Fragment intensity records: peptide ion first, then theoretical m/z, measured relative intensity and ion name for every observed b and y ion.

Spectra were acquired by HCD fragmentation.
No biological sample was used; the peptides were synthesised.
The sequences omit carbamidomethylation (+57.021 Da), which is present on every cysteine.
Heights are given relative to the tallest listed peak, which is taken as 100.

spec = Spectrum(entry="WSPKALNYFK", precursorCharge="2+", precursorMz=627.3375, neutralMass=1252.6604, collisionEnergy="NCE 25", mz_array=[147.113,274.119,294.181,442.255,457.245,480.751,490.782,499.266,534.298,570.303,571.287,683.388,684.372,755.409,797.430,883.504,960.494,980.556,1067.588,1107.562], intensity_array=[6,14,4,2,2,1,100,1,17,1,2,1,3,9,1,2,3,31,3,3], annotation=["y1","b2","y2","y7^2","y3","b8^2","y8^2","b4","y9^2","b5","y4","b6","y5","y6","b7","y7","b8","y8","y9","b9"])

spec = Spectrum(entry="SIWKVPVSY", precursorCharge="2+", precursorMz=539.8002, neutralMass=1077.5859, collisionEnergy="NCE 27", mz_array=[182.081,201.123,269.113,307.687,356.213,368.182,387.203,405.747,439.742,449.263,465.234,496.284,515.298,564.303,614.366,692.398,711.419,810.487,878.477,897.519], intensity_array=[71,47,100,1,11,1,9,2,13,2,61,2,8,16,43,15,9,34,93,16], annotation=["y1","b2","y2","b5^2","b6^2","y3","b3","b7^2","y7^2","b8^2","y4","y8^2","b4","y5","b5","y6","b6","b7","y7","b8"])

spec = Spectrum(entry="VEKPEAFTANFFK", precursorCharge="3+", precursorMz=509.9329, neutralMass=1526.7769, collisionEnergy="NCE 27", mz_array=[147.113,221.128,229.118,292.158,294.181,327.676,357.213,364.192,401.211,437.727,441.250,451.735,487.253,544.275,555.293,586.293,617.809,626.330,650.340,654.346,691.343,714.862,727.377,801.414,874.446,902.462,945.483,973.499,1074.526,1087.542,1171.578,1234.610], intensity_array=[9,5,23,1,16,12,2,14,8,10,11,7,1,2,40,32,1,74,46,46,1,39,100,18,18,3,7,1,2,2,23,1], annotation=["y1","y3^2","b2","b5^2","y2","b6^2","b3","y6^2","b7^2","y7^2","y3","b8^2","b9^2","b10^2","y4","y10^2","b11^2","y5","y11^2","b6","b12^2","y12^2","y6","b7","y7","b8","y8","b9","y9","b10","y10","b11"])

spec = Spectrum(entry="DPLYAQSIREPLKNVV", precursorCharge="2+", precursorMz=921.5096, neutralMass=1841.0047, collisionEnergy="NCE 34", mz_array=[118.086,213.087,217.155,326.171,331.198,459.293,489.234,522.777,560.271,572.377,587.299,635.825,669.429,677.396,688.330,692.367,756.414,758.928,775.362,798.472,813.436,815.470,862.970,863.996,888.446,954.573,1044.547,1067.657,1154.689,1173.590,1282.748,1353.785,1383.727], intensity_array=[1,49,3,100,2,13,29,1,21,1,4,2,5,2,6,2,17,2,3,1,21,1,6,9,1,8,4,5,11,8,8,9,3], annotation=["y1","b2","y2","b3","y3","y4","b4","b9^2","b5","y5","b10^2","b11^2","y6","y12^2","b6","b12^2","b13^2","y13^2","b7","y7","b14^2","y14^2","b15^2","y15^2","b8","y8","b9","y9","y10","b10","y11","y12","b12"])

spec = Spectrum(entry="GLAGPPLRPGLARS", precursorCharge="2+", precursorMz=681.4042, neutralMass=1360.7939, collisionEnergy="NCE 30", mz_array=[106.050,171.113,242.150,262.151,299.171,333.188,396.224,532.322,560.833,596.352,600.346,606.361,628.883,652.893,762.462,966.584,1029.620,1100.657], intensity_array=[1,29,12,3,19,4,6,30,19,21,65,5,100,3,26,3,9,11], annotation=["y1","b2","b3","y2","b4","y3","b5","y10^2","y11^2","y12^2","y6","b7","b13^2","y13^2","b8","y9","b11","b12"])

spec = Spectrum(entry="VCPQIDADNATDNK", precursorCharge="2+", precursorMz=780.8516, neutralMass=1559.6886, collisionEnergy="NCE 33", mz_array=[147.113,260.106,261.156,376.183,477.230,485.218,548.267,598.302,602.776,651.302,662.310,731.317,777.337,848.374,963.401,1076.485,1204.544,1301.597], intensity_array=[7,54,25,10,12,4,8,2,3,100,22,12,13,24,55,57,9,73], annotation=["y1","b2","y2","y3","y4","b4","y5","b5","y11^2","y12^2","y6","y13^2","y7","y8","y9","y10","y11","y12"])